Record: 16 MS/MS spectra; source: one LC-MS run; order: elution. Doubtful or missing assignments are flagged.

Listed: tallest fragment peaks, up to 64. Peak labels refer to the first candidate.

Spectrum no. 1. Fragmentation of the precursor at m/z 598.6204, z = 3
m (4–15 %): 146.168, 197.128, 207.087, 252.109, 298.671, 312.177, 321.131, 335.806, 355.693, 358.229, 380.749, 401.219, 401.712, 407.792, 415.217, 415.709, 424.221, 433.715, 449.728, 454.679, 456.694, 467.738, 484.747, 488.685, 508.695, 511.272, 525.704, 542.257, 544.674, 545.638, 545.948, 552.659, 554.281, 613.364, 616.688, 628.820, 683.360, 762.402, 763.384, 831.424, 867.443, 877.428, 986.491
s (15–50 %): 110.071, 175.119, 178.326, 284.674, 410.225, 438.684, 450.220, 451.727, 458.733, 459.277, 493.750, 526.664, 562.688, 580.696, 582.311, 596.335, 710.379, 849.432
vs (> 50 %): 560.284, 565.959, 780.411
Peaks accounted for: y(1)+ +R (175.119), y(2)+ +H (312.177), y(4)+ +AQ (511.272), y(5)+ +A (582.311), y(6)+ +T (683.360), y(7)+ +P (780.411), b(1)+ +(tmt)-Q (358.229), b(2)+ +T (459.277), b(3)+ +H (596.335), b(3)++ (298.671), b(4)+ +N (710.379), b(4)++ (355.693), b(5)++ +H (424.221), y(7)-H2O+ (762.402), y(7)-NH3+ (763.384), y(8)-H3PO4+ (849.432), y(9)-H3PO4+ (986.491), y(9)-H3PO4++ (493.750), b(5)-H2O++ (415.217), b(5)-NH3++ (415.709), b(6)-H3PO4++ (458.733), b(10)-H3PO4++ (628.820), parent-H3PO4+++ (565.959), internal HN (252.109), immonium H (110.071)
Putative peptide: (tmt)-QTHNHS(ph)PTAAQHR
Confidence: 0.99
Formula: C68[13C]4H114N26[15N]O25P | Calculated mass: 1792.8321 Da | Intensity explained: 51%

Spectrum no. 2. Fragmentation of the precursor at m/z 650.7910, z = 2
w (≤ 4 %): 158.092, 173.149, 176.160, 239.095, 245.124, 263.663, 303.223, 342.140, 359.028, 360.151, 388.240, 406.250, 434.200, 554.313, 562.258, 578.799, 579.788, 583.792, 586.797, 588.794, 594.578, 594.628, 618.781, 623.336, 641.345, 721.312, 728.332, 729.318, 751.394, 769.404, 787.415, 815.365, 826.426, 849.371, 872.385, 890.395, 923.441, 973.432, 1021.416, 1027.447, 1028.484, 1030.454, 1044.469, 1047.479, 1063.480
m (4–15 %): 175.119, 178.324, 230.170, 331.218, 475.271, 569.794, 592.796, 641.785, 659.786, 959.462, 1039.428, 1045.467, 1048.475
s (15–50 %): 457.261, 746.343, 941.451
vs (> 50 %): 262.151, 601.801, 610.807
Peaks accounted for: y(1)+ +R (175.119), y(2)+ +S (262.151), y(4)+ +GD (434.200), y(5)+ +Q (562.258), y(7)+ +PS (746.343), b(1)+ +(tmt)-T (331.218), b(2)+ +G (388.240), b(8)+ (1039.428), y(1)-NH3+ (158.092), y(2)-NH3+ (245.124), y(3)-NH3+ (360.151), y(7)-H2O+ (728.332), y(7)-NH3+ (729.318), y(8)-H3PO4+ (815.365), y(9)-H3PO4+ (872.385), b(3)-H3PO4+ (457.261), b(4)-H3PO4+ (554.313), b(5)-H3PO4+ (641.345), b(5)-H2O+ (721.312), b(6)-H3PO4+ (769.404), b(6)-H2O+ (849.371), b(7)-H3PO4+ (826.426), b(8)-H3PO4+ (941.451), b(8)-H2O+ (1021.416), b(9)-H3PO4+ (1028.484), a(1)+ (303.223), parent-H3PO4++ (601.801), parent-H2O++ (641.785), whole tag (230.170)
Putative peptide: (tmt)-TGS(ph)PSQGDSR
Confidence: 0.99
Formula: C45[13C]4H83N15[15N]O23P | Calculated mass: 1299.5659 Da | Intensity explained: 66%

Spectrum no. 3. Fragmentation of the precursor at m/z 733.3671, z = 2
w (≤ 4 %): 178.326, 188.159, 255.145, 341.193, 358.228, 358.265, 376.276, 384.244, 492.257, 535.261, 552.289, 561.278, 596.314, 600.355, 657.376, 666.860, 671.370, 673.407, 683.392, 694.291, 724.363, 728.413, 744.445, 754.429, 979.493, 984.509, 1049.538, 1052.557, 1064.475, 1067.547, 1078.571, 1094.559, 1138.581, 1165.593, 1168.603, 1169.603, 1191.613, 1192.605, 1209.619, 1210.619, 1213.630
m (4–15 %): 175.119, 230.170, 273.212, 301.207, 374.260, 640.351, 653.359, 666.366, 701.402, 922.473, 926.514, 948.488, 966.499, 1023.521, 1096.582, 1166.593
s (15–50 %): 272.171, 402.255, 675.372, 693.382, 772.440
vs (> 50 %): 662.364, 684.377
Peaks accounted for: y(1)+ +R (175.119), y(2)+ +P (272.171), y(6)+ (694.291), y(10)+ (1064.475), b(1)+ +(tmt)-A (301.207), b(2)+ +T (402.255), b(4)+ +PT (600.355), b(5)+ +T (701.402), b(6)+ +A (772.440), b(8)+ +PG (926.514), y(2)-NH3+ (255.145), y(3)-H3PO4+ (341.193), y(6)-H3PO4+ (596.314), y(10)-H3PO4+ (966.499), y(11)-H3PO4+ (1067.547), b(2)-H2O+ (384.244), b(5)-H2O+ (683.392), b(6)-H2O+ (754.429), b(10)-H3PO4+ (1096.582), a(1)+ (273.212), a(2)+ (374.260), a(5)+ (673.407), a(6)+ (744.445), parent-H3PO4++ (684.377), parent-H2O++ (724.363), whole tag (230.170)
Putative peptide: (tmt)-ATPTTAPGTS(ph)PR
Confidence: 0.98
Formula: C56[13C]4H102N16[15N]O23P | Calculated mass: 1464.7177 Da | Intensity explained: 46%

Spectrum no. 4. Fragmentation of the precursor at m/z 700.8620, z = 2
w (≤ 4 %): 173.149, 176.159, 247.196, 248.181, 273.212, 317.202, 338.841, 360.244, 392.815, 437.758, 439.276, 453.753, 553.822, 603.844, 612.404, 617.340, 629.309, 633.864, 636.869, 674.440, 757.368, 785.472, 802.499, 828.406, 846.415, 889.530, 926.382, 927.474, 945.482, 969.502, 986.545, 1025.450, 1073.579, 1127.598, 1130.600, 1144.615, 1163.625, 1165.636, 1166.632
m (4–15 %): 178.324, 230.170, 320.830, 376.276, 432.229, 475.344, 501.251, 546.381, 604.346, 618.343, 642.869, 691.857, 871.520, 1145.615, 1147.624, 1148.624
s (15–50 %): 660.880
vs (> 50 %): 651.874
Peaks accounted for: y(1)+ +K(tmt) (376.276), y(2)+ +V (475.344), y(3)+ +A (546.381), y(4)+ +Q (674.440), y(5)+ +Q (802.499), y(6)+ +S(ph) (969.502), b(1)+ +(tmt)-S (317.202), b(2)+ +D (432.229), b(6)+ (926.382), b(7)+ +V (1025.450), y(5)-NH3+ (785.472), y(6)-H3PO4+ (871.520), y(7)-H3PO4+ (986.545), b(3)-H3PO4+ (501.251), b(4)-H3PO4+ (629.309), b(5)-H3PO4+ (757.368), b(6)-H3PO4+ (828.406), b(7)-H3PO4+ (927.474), parent-H3PO4++ (651.874), parent-H2O++ (691.857), whole tag (230.170)
Putative peptide: (tmt)-SDS(ph)QQAVK(tmt)
Confidence: 0.99
Formula: C50[13C]8H100N13[15N]2O22P | Calculated mass: 1399.7114 Da | Intensity explained: 57%

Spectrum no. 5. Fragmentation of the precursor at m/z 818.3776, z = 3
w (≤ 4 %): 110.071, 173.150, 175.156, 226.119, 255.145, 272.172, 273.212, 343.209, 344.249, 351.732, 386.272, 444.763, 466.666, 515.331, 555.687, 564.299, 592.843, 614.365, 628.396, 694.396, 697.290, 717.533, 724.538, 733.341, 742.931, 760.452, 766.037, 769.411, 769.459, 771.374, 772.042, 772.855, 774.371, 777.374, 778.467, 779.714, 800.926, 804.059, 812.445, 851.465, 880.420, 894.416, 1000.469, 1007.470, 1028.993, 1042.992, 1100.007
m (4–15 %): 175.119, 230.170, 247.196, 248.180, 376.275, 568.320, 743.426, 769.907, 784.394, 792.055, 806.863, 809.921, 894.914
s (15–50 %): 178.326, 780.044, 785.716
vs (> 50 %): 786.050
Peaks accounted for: y(1)+ +R (175.119), y(2)+ +P (272.172), y(3)+ +A (343.209), y(5)+ +PQ (568.320), y(7)+ +SE (784.394), y(9)+ +TD (1000.469), b(1)+ +(tmt)-R (386.272), b(3)+ +LE (628.396), b(4)+ +D (743.426), y(2)-NH3+ (255.145), y(14)-H3PO4++ (806.863), b(5)-H3PO4+ (812.445), b(13)-H3PO4++ (894.416), parent-H3PO4+++ (785.716), whole tag (230.170), b(13)-H3PO4++ 13C (894.914)
Putative peptide: (tmt)-RLEDS(ph)EREETDSEPQAPR
Confidence: 0.95
Formula: C93[13C]4H159N29[15N]O42P | Calculated mass: 2452.1070 Da | Intensity explained: 28%

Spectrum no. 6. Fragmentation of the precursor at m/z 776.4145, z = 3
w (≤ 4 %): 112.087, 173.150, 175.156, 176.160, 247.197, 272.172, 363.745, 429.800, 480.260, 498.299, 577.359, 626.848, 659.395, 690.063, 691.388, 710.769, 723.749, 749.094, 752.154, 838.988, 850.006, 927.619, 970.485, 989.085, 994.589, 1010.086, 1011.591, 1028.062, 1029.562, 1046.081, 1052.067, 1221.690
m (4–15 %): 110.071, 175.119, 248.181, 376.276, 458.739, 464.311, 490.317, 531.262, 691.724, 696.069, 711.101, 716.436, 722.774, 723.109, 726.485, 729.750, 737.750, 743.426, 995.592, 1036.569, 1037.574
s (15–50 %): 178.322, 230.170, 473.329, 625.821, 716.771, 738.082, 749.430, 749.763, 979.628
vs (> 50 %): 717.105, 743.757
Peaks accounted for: y(1)+ +R (175.119), y(4)+ +PPK(tmt) (726.485), y(4)++ (363.745), y(7)+ +PGV (979.628), y(7)++ (490.317), b(3)+ +(tmt)-GED (531.262), b(7)++ (458.739), y(15)-H3PO4++ (850.006), b(8)-NH3+ (970.485), b(11)-H3PO4++ (625.821), parent-H3PO4+++ (743.757), immonium R-NH3 (112.087), whole tag (230.170)
Putative peptide: (tmt)-GEDAGTRAPPS(ph)PGVPPK(tmt)R
Confidence: 0.90
Formula: C92[13C]8H166N27[15N]2O32P | Calculated mass: 2326.2200 Da | Intensity explained: 33%

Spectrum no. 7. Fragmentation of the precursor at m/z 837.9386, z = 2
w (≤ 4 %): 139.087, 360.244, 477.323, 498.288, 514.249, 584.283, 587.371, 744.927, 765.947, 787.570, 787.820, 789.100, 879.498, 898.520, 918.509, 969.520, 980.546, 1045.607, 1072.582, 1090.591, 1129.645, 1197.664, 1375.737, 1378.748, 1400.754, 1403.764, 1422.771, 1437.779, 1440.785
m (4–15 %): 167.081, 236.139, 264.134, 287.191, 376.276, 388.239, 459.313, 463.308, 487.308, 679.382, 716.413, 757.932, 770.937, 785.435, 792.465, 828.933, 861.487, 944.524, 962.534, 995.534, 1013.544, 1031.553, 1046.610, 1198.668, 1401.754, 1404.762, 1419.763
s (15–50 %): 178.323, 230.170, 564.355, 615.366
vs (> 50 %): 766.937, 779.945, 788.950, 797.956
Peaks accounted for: y(1)+ +K(tmt) (376.276), y(2)+ +S (463.308), y(3)+ +T (564.355), y(4)+ +D (679.382), y(5)+ +L (792.465), b(1)+ +(tmt)-G (287.191), b(2)+ +T (388.239), b(3)+ +V (487.308), b(4)+ +Q (615.366), b(5)+ +T (716.413), y(6)-H3PO4+ (861.487), y(7)-H3PO4+ (962.534), y(8)-H3PO4+ (1090.591), b(6)-H3PO4+ (785.435), b(7)-H3PO4+ (898.520), b(8)-H3PO4+ (1013.544), a(2)+ (360.244), a(3)+ (459.313), a(4)+ (587.371), parent-H3PO4++ (788.950), parent-H2O++ (828.933), whole tag (230.170)
Putative peptide: (tmt)-GTVQTS(ph)LDTSK(tmt)
Confidence: 0.95
Formula: C62[13C]8H122N15[15N]2O27P | Calculated mass: 1673.8643 Da | Intensity explained: 46%

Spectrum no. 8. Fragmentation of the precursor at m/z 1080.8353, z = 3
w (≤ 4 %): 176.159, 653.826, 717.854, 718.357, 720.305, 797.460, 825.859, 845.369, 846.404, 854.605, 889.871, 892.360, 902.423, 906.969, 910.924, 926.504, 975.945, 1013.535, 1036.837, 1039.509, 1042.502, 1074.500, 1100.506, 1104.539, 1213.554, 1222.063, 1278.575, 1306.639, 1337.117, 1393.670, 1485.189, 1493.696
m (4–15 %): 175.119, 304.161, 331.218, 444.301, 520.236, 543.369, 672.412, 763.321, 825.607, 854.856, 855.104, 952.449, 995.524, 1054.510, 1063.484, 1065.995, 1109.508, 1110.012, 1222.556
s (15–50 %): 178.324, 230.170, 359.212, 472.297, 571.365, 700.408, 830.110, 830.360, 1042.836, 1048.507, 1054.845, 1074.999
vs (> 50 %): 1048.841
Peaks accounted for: y(1)+ +R (175.119), y(2)+ +E (304.161), y(4)+ +SE (520.236), y(6)+ +NE (763.321), y(7)+ +E (892.360), y(9)+ +GK(tmt) (1306.639), y(9)++ (653.826), y(10)++ +Q (717.854), y(12)++ +QE (846.404), y(13)++ +E (910.924), y(16)++ +PTE (1074.500), b(1)+ +(tmt)-E (359.212), b(2)+ +L (472.297), b(3)+ +V (571.365), b(4)+ +E (700.408), b(5)+ +P (797.460), b(6)+ +E (926.504), y(19)-H3PO4++ (1222.063), b(7)-H3PO4+ (995.524), a(1)+ (331.218), a(2)+ (444.301), a(3)+ (543.369), a(4)+ (672.412), whole tag (230.170), y(10)++ 13C (718.357), y(19)-H3PO4++ 13C (1222.556)
Putative peptide: (tmt)-ELVEPES(ph)PTEEQEQGK(tmt)ENESEER
Confidence: 0.85
Other candidates: (tmt)-ELVEPESPT(ph)EEQEQGK(tmt)ENESEER 0.15
Formula: C125[13C]8H213N32[15N]2O57P | Calculated mass: 3239.4761 Da | Intensity explained: 41%

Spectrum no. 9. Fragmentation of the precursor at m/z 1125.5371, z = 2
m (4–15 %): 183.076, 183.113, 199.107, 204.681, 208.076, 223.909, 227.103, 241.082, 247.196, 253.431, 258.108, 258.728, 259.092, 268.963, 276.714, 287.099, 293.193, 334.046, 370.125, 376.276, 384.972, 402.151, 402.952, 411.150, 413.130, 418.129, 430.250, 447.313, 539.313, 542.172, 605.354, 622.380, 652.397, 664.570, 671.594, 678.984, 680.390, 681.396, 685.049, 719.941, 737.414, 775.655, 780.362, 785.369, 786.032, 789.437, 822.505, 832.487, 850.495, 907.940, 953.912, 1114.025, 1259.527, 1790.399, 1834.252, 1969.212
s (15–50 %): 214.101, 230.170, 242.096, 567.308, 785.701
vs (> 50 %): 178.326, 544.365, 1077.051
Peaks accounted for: y(1)+ +K(tmt) (376.276), y(2)+ +A (447.313), y(3)+ +P (544.365), b(2)+ +(tmt)-AE (430.250), b(3)+ +H (567.308), b(4)+ +L (680.390), b(5)+ +G (737.414), b(6)+ +L (850.495), b(6)-H2O+ (832.487), a(3)+ (539.313), a(4)+ (652.397), a(6)+ (822.505), whole tag (230.170)
Putative peptide: (tmt)-AEHLGLS(ph)GADSDEDPAK(tmt)
Confidence: 0.50
Other candidates: (tmt)-AEHLGLSGADS(ph)DEDPAK(tmt) 0.45

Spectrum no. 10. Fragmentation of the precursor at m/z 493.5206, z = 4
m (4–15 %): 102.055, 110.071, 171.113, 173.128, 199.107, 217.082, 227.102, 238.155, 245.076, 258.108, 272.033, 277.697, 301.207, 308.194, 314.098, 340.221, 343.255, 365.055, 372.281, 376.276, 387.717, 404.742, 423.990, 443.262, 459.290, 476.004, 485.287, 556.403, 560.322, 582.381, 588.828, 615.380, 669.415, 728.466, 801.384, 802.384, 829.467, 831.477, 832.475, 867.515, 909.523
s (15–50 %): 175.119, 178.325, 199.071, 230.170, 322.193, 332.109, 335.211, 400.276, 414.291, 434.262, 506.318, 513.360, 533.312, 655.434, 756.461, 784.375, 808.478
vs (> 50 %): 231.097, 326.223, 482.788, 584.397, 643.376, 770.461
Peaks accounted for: y(1)+ +R (175.119), y(6)+ (669.415), y(6)++ (335.211), y(7)+ +T (770.461), y(8)+ +P (867.515), y(8)++ (434.262), y(9)++ +P (482.788), y(9)+++ (322.193), y(10)++ +T (533.312), b(1)+ +(tmt)-A (301.207), b(2)+ +L (414.291), b(3)+ +V (513.360), y(11)-H2O++ (588.828), b(4)-H3PO4+ (582.381), b(6)-H3PO4+ (808.478), b(7)-H3PO4+ (909.523), immonium E (102.055), whole tag (230.170)
Putative peptide: (tmt)-ALVS(ph)PETPPTPGALRR
Confidence: 0.98
Formula: C81[13C]4H145N23[15N]O27P | Calculated mass: 1970.0553 Da | Intensity explained: 34%

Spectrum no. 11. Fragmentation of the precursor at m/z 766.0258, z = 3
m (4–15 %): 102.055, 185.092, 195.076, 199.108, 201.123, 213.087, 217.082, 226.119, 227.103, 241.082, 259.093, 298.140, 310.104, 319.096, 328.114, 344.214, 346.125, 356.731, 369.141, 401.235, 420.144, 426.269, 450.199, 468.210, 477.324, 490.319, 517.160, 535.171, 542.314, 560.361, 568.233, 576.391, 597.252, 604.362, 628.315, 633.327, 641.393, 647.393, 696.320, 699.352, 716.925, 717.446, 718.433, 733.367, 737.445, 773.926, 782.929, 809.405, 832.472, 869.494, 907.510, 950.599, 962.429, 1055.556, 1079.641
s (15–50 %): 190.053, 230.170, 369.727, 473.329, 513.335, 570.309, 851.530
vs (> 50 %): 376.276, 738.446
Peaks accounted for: y(1)+ +K(tmt) (376.276), y(2)+ +H (513.335), y(3)+ +Q (641.393), y(4)+ +P (738.446), y(4)++ (369.727), y(5)+ +L (851.530), y(5)++ (426.269), y(6)+ +V (950.599), y(7)+ +E (1079.641), b(1)+ +(ac)-M(ox) (190.053), b(2)+ +E (319.096), b(3)+ +T (420.144), b(4)+ +D (535.171), y(12)-H3PO4++ (782.929), y(13)-H3PO4++ (832.472), b(4)-H2O+ (517.160), parent-H3PO4+++ (733.367), internal VT (201.123), internal TD (217.082), internal PQ (226.119), internal ETD-H2O (328.114), internal ETD (346.125), immonium E (102.055), whole tag (230.170)
Putative peptide: (ac)-M(ox)ETDVTS(ph)DTVEVLPQHK(tmt)
Confidence: 0.50
Other candidates: (ac)-M(ox)ETDVT(ph)SDTVEVLPQHK(tmt) 0.30; (ac)-M(ox)ETDVTSDT(ph)VEVLPQHK(tmt) 0.15

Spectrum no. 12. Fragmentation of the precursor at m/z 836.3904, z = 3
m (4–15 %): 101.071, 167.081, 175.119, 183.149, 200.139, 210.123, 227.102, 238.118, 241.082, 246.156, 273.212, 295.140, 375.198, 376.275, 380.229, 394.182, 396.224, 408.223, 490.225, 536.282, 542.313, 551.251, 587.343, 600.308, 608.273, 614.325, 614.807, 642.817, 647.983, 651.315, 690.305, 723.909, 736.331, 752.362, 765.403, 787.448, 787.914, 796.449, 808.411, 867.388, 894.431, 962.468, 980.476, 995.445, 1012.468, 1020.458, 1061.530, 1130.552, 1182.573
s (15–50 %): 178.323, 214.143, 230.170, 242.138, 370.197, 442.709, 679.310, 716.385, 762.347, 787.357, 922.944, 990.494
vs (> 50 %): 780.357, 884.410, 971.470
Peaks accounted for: y(1)+ +R (175.119), y(2)+ +A (246.156), y(3)+ +E (375.198), y(4)+ +D (490.225), y(6)+ +AE (690.305), y(7)+ +P (787.357), y(7)++ (394.182), y(8)+ +P (884.410), y(8)++ (442.709), y(9)+ +Q (1012.468), y(11)+ +GL (1182.573), b(3)+ +(tmt)-C(mmts)TA (551.251), b(4)+ +G (608.273), b(5)+ +A (679.310), b(6)+ +T (780.357), b(8)+ +PL (990.494), b(9)+ +A (1061.530), y(8)-NH3+ (867.388), y(9)-NH3+ (995.445), b(6)-H2O+ (762.347), b(10)-H3PO4+ (1130.552), a(5)+ (651.315), a(6)+ (752.362), internal PGLQ (396.224), immonium Q (101.071), whole tag (230.170)
Putative peptide: (tmt)-C(mmts)TAGATPLAS(ph)PGLQPPAEDEAR
Confidence: 0.99
Formula: C99[13C]4H169N27[15N]O38PS2 | Calculated mass: 2506.1436 Da | Intensity explained: 53%

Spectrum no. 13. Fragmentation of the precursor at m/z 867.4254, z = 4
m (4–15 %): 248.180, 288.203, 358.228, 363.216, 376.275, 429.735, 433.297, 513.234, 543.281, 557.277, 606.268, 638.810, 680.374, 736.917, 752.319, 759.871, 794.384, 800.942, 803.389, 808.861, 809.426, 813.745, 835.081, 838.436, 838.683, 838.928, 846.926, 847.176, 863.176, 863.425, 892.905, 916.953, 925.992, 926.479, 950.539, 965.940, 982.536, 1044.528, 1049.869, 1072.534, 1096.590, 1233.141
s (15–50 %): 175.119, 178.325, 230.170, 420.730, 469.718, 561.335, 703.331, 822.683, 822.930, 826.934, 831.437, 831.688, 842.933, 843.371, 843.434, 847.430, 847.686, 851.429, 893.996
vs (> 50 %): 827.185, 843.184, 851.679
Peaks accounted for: y(1)+ +R (175.119), y(2)+ +I (288.203), y(5)+ +TAT (561.335), y(14)++ (925.992), y(15)++ +L (982.536), b(1)+ +(tmt)-Q (358.228), b(6)++ (469.718), b(7)++ +S (513.234), b(9)++ +GE (606.268), b(11)++ +YE (752.319), b(12)++ +L (808.861), b(15)++ +SVQ (965.940), y(14)-CH4SO++ (893.996), y(15)-CH4SO++ (950.539), b(5)-H3PO4++ (363.216), b(6)-H3PO4++ (420.730), b(9)-H3PO4++ (557.277), b(10)-H3PO4++ (638.810), b(11)-H3PO4++ (703.331), b(12)-H3PO4++ (759.871), b(13)-H3PO4++ (803.389), b(13)-H2O++ (843.371), b(14)-H2O++ (892.905), b(15)-H3PO4++ (916.953), parent-H3PO4++++ (842.933), parent-CH4SO++++ (851.429), parent-NH3++++ (863.176), whole tag (230.170), parent-H3PO4++++ 13C (843.184), parent-H3PO4++++ 13C2 (843.434), parent-CH4SO++++ 13C (851.679), parent-NH3++++ 13C (863.425)
Putative peptide: (tmt)-QAARS(ph)DSGEYELSVQIENM(ox)K(tmt)DTATIR
Confidence: 0.98
Formula: C136[13C]8H239N38[15N]2O54PS | Calculated mass: 3465.6853 Da | Intensity explained: 51%

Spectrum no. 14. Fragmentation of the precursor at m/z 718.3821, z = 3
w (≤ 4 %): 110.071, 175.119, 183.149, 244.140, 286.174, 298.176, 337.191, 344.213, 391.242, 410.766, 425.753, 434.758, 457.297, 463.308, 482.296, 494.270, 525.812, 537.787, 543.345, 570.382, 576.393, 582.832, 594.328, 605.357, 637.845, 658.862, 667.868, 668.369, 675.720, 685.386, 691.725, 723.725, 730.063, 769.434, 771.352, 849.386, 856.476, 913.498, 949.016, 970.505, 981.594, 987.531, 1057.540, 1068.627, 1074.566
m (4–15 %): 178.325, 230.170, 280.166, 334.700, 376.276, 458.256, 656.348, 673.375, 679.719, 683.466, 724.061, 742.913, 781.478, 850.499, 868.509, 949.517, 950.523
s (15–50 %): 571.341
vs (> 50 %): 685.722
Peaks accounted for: y(1)+ +R (175.119), y(6)+ (771.352), b(1)+ +(tmt)-N (344.213), b(2)+ +N (458.256), b(3)+ +L (571.341), b(5)+ +PI (781.478), b(6)+ +S (868.509), b(7)+ +I (981.594), b(8)+ +S (1068.627), y(2)-H3PO4+ (244.140), y(6)-H3PO4+ (673.375), y(6)-H3PO4++ (337.191), y(9)-H3PO4+ (987.531), y(9)-H3PO4++ (494.270), y(10)-H3PO4+ (1074.566), y(10)-H3PO4++ (537.787), y(11)-H3PO4++ (594.328), y(12)-H3PO4++ (637.845), y(14)-H3PO4++ (742.913), y(16)-H3PO4++ (856.476), b(6)-H2O+ (850.499), a(3)+ (543.345), parent-H3PO4+++ (685.722), internal PIS-H2O (280.166), internal PIS (298.176), whole tag (230.170)
Putative peptide: (tmt)-NNLPISISSNISVSRS(ph)R
Confidence: 0.65
Other candidates: (tmt)-NNLPISISSNISVS(ph)RSR 0.20; (tmt)-NNLPISISSNIS(ph)VSRSR 0.10

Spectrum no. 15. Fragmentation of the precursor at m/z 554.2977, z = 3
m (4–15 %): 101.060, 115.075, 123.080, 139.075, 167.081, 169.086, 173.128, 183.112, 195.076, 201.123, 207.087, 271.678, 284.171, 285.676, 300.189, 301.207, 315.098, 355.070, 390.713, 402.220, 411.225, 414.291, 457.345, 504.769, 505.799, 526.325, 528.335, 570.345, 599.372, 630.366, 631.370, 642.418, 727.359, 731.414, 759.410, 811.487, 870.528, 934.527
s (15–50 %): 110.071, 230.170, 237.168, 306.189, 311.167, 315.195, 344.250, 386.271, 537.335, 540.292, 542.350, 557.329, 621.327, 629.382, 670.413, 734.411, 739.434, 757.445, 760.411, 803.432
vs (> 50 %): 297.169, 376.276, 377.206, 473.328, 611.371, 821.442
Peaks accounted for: y(1)+ +K(tmt) (376.276), y(2)+ +P (473.328), y(2)++ (237.168), y(4)+ +SS(ph) (727.359), b(1)+ +(tmt)-M(ox) (377.206), b(3)+ +PF (621.327), b(4)+ +L (734.411), b(5)+ +S (821.442), b(6)+ +I (934.527), y(3)-H3PO4+ (542.350), y(3)-H3PO4++ (271.678), y(4)-H3PO4+ (629.382), y(4)-H3PO4++ (315.195), b(3)-CH4SO+ (557.329), b(4)-CH4SO+ (670.413), b(5)-CH4SO+ (757.445), b(5)-H2O+ (803.432), b(6)-CH4SO+ (870.528), internal LS-CO (173.128), internal LS-H2O (183.112), internal LS (201.123), whole tag (230.170)
Putative peptide: (tmt)-M(ox)PFLSISS(ph)PK(tmt)
Confidence: 0.99
Formula: C67[13C]8H124N13[15N]2O22PS | Calculated mass: 1659.8713 Da | Intensity explained: 51%

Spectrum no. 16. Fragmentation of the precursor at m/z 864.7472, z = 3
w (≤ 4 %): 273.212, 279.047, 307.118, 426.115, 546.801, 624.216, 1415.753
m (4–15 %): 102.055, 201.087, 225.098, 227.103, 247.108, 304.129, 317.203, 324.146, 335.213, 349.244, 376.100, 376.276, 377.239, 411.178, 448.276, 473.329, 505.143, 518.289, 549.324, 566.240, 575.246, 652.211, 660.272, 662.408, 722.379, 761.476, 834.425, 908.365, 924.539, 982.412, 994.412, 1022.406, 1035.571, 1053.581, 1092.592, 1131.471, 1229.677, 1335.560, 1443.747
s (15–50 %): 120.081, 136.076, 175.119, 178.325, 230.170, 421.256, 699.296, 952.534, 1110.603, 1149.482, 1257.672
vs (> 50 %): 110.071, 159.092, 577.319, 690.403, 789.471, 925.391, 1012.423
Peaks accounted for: y(1)+ +R (175.119), y(3)+ +FV (421.256), y(5)+ +C(mmts)E (699.296), y(7)+ +PE (925.391), y(8)+ +S (1012.423), y(9)+ +H (1149.482), y(9)++ (575.246), y(10)+ +W (1335.560), b(1)+ +(tmt)-F (377.239), b(2)+ +A (448.276), b(3)+ +E (577.319), b(4)+ +L (690.403), b(5)+ +V (789.471), b(6)+ +Y (952.534), b(7)+ +T (1053.581), b(8)+ +G (1110.603), b(9)+ +F (1257.672), b(10)+ +W (1443.747), b(12)++ +HS (834.425), y(7)-NH3+ (908.365), y(8)-H2O+ (994.412), y(9)-H2O+ (1131.471), y(9)-H2O++ (566.240), b(7)-H2O+ (1035.571), b(8)-H2O+ (1092.592), a(1)+ (349.244), a(3)+ (549.324), a(4)+ (662.408), a(5)+ (761.476), a(6)+ (924.539), a(9)+ (1229.677), a(10)+ (1415.753), internal AE (201.087), internal HS (225.098), internal PE (227.103), internal EC(mmts) (279.047), internal WH (324.146), internal PEC(mmts) (376.100), internal WHS (411.178), internal C(mmts)EF (426.115), internal PEC(mmts)E (505.143), internal PEC(mmts)EF (652.211), immonium E (102.055), immonium H (110.071), immonium F (120.081), immonium Y (136.076), immonium W (159.092), whole tag (230.170)
Putative peptide: (tmt)-FAELVYTGFWHSPEC(mmts)EFVR
Confidence: 0.99
Formula: C119[13C]4H171N26[15N]O31S2 | Calculated mass: 2591.2180 Da | Intensity explained: 90%

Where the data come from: Sample: Mus musculus. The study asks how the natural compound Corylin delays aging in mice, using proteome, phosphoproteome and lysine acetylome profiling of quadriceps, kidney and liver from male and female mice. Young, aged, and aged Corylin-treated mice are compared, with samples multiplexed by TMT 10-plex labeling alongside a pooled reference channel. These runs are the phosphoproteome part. Sample details: strain: C57BL/6J; material: quadriceps muscle; extract: TiO2 phosphopeptide enrichment (acetyl-lysine flow-through); sex: male; mixed groups: young, aged, aged + Corylin, pooled reference. The digesting enzyme was trypsin. These spectra were measured on Orbitrap Fusion Lumos.